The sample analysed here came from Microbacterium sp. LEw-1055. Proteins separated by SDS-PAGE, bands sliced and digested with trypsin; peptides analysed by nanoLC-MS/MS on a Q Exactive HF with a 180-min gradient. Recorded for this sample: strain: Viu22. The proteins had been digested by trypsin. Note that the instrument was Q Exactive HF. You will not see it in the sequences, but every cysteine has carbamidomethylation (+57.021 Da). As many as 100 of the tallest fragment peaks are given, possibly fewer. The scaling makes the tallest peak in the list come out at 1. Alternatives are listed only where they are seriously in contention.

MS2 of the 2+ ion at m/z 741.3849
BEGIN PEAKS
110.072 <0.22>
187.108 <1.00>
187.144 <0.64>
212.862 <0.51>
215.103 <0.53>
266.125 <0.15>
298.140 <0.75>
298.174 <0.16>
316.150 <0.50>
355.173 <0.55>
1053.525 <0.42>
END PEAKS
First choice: DVTITLDLQGAHQA (highly likely)
Chemical formula: C63H104N18O23; Theoretical neutral mass: 1480.7522 Da; Bonds covered: 4 of 13; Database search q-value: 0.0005; Residues the ladder does not order: D1-V2, T5-A11, H12-A14
Peak assignments:
  355.173 y3
  1053.525 y10
  215.103 b2
  316.150 b3
  298.140 b3-H2O
  187.108 a2
  266.125 int HQ
  110.072 immonium H